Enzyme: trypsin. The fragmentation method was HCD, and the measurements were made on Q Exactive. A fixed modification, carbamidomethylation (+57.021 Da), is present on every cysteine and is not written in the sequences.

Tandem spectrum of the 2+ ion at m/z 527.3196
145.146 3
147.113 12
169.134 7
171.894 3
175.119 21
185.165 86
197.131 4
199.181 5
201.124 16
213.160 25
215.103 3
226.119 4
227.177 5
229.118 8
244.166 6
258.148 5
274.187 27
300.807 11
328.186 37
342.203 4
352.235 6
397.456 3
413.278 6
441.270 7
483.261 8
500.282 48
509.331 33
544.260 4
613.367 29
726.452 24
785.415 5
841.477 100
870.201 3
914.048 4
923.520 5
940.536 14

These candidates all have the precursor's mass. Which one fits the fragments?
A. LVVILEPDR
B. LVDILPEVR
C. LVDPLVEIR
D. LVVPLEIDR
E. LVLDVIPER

Choice B, LVDILPEVR.

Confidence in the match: 0.99
Interpreted peaks: 175.12 is y1 | 185.17 is a2 | 199.18 is int IL-CO | 201.12 is int DI-CO | 213.16 is b2 | 215.10 is int VD | 227.18 is int IL | 229.12 is int DI | 274.19 is y2 | 328.19 is b3 | 342.20 is int DIL | 413.28 is a4 | 441.27 is b4 | 483.26 is y4-NH3 | 500.28 is y4 | 613.37 is y5 | 726.45 is y6 | 841.48 is y7 | 923.52 is y8-NH3 | 940.54 is y8